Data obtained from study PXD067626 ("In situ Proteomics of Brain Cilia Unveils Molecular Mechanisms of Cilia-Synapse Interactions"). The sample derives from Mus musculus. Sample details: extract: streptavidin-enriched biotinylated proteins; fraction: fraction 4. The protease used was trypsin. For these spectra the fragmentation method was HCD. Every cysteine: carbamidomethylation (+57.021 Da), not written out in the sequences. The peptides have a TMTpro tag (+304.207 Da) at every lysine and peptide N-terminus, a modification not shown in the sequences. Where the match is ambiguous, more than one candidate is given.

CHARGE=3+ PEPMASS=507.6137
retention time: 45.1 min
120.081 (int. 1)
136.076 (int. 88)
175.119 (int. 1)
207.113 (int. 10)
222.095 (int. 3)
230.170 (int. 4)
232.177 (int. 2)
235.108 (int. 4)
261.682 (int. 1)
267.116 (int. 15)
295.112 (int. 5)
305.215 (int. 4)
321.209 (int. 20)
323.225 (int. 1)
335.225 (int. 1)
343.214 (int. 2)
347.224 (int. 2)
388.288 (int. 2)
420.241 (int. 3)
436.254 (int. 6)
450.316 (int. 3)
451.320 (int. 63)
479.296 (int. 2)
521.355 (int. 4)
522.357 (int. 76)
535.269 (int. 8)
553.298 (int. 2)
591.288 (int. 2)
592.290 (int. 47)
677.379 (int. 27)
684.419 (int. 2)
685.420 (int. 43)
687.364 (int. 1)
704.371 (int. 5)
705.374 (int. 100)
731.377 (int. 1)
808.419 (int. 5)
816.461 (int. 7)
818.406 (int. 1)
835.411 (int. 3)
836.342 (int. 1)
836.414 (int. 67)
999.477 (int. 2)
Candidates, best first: {"DDGIMYAK": "very high"}
Monoisotopic mass: 1519.8202 Da | Error: -0.6 ppm | Bonds covered: 7 of 7 | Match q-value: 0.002 | Observed mass: 1519.819 Da | Stretches of unproven order: none
Annotated peaks:
705.374 → b4
136.076 → imm. Y
522.357 → y2
836.414 → b5
451.320 → y1
592.290 → b3
685.420 → y3
677.379 → a4
267.116 → MY-CO internal
207.113 → YA-CO internal
535.269 → b2
816.461 → y4
808.419 → a5
295.112 → MY internal
235.108 → YA internal
305.215 → whole tag
420.241 → b1
343.214 → y3^2
999.477 → b6
818.406 → b5-H2O
261.682 → y2^2
687.364 → b4-H2O